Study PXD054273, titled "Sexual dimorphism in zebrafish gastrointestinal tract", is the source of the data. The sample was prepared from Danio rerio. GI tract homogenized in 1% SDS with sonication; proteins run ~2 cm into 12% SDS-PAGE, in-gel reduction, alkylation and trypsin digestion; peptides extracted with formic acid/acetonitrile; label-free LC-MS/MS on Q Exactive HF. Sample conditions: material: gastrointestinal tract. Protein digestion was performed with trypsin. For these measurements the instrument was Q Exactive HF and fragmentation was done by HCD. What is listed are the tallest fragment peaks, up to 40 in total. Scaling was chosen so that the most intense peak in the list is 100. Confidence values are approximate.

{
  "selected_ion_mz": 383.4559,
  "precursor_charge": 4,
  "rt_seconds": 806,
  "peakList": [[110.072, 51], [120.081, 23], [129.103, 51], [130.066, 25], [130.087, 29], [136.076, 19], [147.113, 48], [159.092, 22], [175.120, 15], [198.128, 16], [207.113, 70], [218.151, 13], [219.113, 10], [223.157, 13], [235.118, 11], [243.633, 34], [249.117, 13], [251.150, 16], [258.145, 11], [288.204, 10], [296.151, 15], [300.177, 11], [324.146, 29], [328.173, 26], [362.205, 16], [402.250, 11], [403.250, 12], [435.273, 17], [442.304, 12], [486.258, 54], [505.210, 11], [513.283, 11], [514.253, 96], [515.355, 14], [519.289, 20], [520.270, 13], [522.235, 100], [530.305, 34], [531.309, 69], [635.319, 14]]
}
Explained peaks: imm(H) = 110.072, y1-H2O = 129.103, y1 = 147.113, y1-NH3 = 130.087, y4 = 519.289, imm(Y) = 136.076
Best candidate: LNHGGSYVALTDRK
Confidence in the match: weak, 60%
Other contenders: none
Precursor neutral mass: 1529.794 Da
Probably mixed in: RGNWLC[+57.0215]SQK (3+, m/z 383.53): b3 = 328.173, y3 = 362.205, b4 = 514.253, y4 = 522.235, y5 = 635.319